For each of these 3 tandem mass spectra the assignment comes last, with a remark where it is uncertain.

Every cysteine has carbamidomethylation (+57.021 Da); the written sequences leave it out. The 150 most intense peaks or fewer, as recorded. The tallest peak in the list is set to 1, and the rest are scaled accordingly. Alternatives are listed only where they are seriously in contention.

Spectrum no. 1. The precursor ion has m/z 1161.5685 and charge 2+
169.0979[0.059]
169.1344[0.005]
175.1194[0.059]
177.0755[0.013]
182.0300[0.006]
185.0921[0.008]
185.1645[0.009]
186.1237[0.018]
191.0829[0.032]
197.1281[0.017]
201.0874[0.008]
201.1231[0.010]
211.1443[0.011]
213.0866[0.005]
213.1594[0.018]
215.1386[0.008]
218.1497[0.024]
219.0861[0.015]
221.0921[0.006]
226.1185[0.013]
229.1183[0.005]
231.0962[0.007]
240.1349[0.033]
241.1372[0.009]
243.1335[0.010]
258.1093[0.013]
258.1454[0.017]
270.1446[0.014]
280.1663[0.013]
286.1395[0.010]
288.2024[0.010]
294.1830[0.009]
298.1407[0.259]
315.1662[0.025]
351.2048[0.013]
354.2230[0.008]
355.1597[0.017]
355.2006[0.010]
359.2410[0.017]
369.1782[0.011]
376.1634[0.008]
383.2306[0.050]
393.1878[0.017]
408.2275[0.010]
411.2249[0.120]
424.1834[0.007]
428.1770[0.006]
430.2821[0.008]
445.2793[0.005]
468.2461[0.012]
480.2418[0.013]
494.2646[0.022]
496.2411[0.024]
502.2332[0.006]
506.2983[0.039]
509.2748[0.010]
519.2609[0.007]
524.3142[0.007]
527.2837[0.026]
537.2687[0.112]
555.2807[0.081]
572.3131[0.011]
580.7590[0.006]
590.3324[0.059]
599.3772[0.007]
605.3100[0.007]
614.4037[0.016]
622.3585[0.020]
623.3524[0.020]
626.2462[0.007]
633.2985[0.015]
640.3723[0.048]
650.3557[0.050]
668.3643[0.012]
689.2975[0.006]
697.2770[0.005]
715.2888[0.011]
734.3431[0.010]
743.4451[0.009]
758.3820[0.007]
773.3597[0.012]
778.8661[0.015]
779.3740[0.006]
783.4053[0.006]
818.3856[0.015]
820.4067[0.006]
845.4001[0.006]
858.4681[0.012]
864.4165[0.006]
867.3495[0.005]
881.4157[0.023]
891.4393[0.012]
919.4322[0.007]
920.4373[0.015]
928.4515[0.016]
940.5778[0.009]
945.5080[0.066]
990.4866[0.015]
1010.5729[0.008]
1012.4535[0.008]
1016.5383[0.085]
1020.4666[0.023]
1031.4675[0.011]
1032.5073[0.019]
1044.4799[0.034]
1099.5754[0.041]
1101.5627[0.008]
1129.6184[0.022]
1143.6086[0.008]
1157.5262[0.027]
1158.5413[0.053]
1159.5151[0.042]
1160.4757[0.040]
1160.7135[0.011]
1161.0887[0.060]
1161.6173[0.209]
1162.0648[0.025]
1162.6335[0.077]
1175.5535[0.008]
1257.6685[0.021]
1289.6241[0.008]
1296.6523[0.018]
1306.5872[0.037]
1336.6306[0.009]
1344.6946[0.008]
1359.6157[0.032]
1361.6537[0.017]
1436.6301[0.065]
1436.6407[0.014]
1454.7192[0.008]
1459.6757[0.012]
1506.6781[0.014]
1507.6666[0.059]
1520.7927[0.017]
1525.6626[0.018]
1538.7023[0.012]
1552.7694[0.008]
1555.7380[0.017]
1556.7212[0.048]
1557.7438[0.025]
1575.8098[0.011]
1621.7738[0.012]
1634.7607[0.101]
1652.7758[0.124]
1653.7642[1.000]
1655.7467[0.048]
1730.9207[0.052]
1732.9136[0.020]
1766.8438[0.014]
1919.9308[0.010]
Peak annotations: no ion series assigned
Leading candidate: unidentified

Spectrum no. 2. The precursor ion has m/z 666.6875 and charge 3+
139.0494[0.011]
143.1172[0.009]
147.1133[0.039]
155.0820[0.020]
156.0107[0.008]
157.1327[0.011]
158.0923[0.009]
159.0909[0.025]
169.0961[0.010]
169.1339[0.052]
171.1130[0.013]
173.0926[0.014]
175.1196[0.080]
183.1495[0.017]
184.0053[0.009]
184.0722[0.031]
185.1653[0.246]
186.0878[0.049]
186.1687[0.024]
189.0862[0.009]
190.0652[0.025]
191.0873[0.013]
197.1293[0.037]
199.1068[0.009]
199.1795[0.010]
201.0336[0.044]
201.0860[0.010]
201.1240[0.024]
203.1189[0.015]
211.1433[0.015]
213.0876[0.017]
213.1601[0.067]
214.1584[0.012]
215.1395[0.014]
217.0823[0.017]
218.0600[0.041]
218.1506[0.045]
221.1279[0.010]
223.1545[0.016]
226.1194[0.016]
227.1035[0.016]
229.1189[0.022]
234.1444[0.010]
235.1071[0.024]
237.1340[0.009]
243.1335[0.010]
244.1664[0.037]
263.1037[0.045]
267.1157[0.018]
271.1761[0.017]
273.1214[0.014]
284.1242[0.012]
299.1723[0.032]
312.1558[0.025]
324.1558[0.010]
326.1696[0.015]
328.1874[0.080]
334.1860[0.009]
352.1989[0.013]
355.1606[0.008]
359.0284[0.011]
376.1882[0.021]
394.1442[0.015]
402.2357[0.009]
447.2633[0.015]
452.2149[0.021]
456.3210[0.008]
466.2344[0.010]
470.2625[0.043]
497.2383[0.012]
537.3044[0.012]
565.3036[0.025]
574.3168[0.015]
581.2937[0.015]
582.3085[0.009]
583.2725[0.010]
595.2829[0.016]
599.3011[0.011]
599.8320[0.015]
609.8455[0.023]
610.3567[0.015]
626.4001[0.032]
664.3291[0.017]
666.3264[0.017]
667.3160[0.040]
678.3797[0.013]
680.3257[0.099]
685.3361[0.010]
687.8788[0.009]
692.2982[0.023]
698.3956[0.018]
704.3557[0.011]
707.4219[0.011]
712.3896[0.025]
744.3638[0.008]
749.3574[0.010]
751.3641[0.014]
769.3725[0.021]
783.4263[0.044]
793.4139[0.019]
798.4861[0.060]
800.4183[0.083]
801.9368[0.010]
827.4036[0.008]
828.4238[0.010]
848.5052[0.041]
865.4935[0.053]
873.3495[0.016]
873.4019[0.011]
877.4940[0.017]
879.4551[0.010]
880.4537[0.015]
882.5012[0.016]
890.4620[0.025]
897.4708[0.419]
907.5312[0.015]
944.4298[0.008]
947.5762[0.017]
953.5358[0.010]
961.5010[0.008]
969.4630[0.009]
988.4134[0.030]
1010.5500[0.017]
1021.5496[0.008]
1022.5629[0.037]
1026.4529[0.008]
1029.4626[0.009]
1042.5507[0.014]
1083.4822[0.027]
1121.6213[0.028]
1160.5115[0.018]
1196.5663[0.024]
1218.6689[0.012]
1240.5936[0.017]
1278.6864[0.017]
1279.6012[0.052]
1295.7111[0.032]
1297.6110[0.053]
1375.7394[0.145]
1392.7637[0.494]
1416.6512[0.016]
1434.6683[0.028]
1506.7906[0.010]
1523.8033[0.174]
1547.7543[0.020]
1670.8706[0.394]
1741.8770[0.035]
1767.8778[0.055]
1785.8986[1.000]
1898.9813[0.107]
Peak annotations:
- 175.1196: y1 +R
- 626.4001: y5
- 798.4861: y7 +AT
- 1042.5507: y9 +ED
- 599.8320: y10^2 +R
- 1295.7111: y11 +P
- 1392.7637: y12 +P
- 1523.8033: y13 +M
- 1670.8706: y14 +F
- 1785.8986: y15 +D
- 1898.9813: y16 +I
- 213.1601: b2 +VI
- 328.1874: b3 +D
- 158.0923: y1-NH3
- 271.1761: y2-NH3
- 1278.6864: y11-NH3
- 1375.7394: y12-NH3
- 687.8788: y12-H2O^2
- 1767.8778: y15-H2O
- 685.3361: b6-H2O
- 185.1653: a2
- 155.0820: AT-H2O internal
- 171.1130: TP-CO internal
- 173.0926: AT internal
- 199.1068: TP internal
- 201.1240: ID-CO internal
- 226.1194: PQ internal
- 229.1189: ID internal
- 235.1071: DF-CO internal
- 263.1037: DF internal
- 376.1882: IDF internal
- 394.1442: DFM internal
- 595.2829: PPRED internal
- 666.3264: PPREDA internal
- 186.1687: a2 13C
Leading candidate: VIDFMPPREDATPQLIR (confidence 0.99)
Formula: C89H144N24O26S | Protein: Trehalase (SRIMR7_32315, A0ABY3Z963) | Order not fixed by the main ion series: E9-D10, A11-T12, P13-I16

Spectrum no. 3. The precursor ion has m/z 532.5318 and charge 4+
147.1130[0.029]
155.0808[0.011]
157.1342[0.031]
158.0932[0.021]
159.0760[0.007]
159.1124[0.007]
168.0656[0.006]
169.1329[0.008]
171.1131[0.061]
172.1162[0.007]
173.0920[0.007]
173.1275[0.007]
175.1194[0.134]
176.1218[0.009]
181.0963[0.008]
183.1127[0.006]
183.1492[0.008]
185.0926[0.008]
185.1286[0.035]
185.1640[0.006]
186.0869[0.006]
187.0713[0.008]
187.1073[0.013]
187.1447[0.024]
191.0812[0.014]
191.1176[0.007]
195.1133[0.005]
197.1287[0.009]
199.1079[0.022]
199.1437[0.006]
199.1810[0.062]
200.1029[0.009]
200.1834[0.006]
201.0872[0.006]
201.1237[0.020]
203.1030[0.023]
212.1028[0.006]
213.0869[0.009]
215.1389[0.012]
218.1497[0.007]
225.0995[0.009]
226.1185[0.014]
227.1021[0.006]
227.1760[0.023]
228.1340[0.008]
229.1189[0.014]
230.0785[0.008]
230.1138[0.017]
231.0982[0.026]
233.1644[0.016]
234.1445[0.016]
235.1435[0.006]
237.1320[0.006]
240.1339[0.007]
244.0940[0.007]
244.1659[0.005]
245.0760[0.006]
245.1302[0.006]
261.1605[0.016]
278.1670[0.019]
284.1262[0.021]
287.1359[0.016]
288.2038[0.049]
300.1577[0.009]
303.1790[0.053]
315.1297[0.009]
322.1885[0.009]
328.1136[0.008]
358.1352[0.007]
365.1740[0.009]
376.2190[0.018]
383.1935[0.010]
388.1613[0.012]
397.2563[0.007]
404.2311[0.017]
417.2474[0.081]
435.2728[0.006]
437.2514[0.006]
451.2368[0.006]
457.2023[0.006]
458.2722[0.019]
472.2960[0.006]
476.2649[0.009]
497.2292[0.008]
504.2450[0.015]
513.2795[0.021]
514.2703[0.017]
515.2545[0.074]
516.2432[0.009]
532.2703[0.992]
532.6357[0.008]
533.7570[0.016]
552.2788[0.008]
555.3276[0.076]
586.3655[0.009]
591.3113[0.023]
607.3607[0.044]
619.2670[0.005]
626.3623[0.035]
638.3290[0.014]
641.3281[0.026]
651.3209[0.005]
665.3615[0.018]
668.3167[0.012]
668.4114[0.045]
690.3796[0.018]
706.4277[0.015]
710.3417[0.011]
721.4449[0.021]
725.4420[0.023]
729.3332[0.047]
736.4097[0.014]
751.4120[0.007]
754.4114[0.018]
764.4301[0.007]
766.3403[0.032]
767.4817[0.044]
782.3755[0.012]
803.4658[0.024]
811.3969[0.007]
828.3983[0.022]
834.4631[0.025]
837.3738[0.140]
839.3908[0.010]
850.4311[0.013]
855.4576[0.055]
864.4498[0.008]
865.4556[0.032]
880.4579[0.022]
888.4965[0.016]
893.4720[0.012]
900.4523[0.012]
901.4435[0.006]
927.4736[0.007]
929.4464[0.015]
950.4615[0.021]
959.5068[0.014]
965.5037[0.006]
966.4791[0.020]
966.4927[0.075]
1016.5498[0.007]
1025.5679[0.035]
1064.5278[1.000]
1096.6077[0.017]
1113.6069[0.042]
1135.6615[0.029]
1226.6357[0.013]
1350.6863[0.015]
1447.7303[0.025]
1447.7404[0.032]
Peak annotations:
- 147.1130: y1 +K
- 376.2190: y4 +AGT
- 513.2795: y5 +H
- 626.3623: y6 +L
- 888.4965: y8 +YV
- 1016.5498: y10 +GA
- 1113.6069: y11 +P
- 171.1131: b2 +GL
- 641.3281: y13-H2O^2
- 383.1935: b4-H2O
- 244.1659: a3
- 172.1162: b2 13C
Leading candidate: GLTEVAEKDAPGAYVLHAGTK (confidence 0.90)
Formula: C94H151N25O31 | Protein: Phosphoribosylamine--glycine ligase (purD, A0ABY3Z2V5) | Order not fixed by the main ion series: G1-L2, T3-A10, G12-A13, Y14-V15, A18-T20

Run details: The sample was prepared from Streptomyces rimosus subsp. rimosus. Glass-bead lysis in ammonium bicarbonate, trifluoroethanol, DTT/iodoacetamide, trypsin digestion, SepPak cleanup; nanoLC C18 67 min gradient on Q Exactive Plus, data-dependent top 10 HCD; MaxQuant label-free quantification. Peptides were produced with trypsin as the protease. Charge deconvolution was applied to those fragments whose charge was readable.